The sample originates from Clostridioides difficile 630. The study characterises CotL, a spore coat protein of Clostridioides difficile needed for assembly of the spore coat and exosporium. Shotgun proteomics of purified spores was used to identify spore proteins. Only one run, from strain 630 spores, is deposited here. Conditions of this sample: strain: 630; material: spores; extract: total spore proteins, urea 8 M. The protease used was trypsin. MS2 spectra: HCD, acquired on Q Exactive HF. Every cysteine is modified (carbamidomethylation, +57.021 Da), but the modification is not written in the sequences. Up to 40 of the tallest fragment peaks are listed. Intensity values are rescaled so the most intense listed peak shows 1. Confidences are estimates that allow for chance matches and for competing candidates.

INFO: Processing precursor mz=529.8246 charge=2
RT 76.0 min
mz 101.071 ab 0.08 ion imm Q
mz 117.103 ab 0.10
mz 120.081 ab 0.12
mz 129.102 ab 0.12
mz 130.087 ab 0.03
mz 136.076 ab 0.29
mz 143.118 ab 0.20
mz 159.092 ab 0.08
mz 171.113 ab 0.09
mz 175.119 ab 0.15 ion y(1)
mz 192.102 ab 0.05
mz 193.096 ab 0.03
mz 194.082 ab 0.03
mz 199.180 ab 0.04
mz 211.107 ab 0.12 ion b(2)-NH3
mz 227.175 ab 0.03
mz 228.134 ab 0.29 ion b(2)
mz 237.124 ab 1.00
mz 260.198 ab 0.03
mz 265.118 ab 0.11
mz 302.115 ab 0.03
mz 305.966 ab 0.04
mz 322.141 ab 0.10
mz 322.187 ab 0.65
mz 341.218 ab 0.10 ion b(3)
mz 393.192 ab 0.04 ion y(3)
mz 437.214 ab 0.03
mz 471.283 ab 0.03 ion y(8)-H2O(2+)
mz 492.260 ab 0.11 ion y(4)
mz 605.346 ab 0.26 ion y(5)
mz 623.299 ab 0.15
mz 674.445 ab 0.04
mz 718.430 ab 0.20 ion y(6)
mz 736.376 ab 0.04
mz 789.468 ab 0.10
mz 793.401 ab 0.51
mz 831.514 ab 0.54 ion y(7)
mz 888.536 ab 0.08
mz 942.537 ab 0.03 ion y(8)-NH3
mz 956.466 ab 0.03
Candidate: VQLILVMSR (prob. 0.99)
Formula: C47H87N13O12S
Calculated mass: 1057.6318 Da
Precursor error: +2.7 ppm
Bond coverage: 6 of 8
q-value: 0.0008
Source protein: ABC-type transport system, multidrug-family ATP-binding protein (CD630_16180, Q186H3)
Position in protein: 145-153
Taxon: Clostridioides difficile
Looks chimeric with: TYGLWDFR [z=2] - b(2) 265.118, b(3) 322.141, y(2) 322.187, y(3) 437.214, y(4) 623.299, y(5) 736.376, y(6) 793.401, y(7) 956.466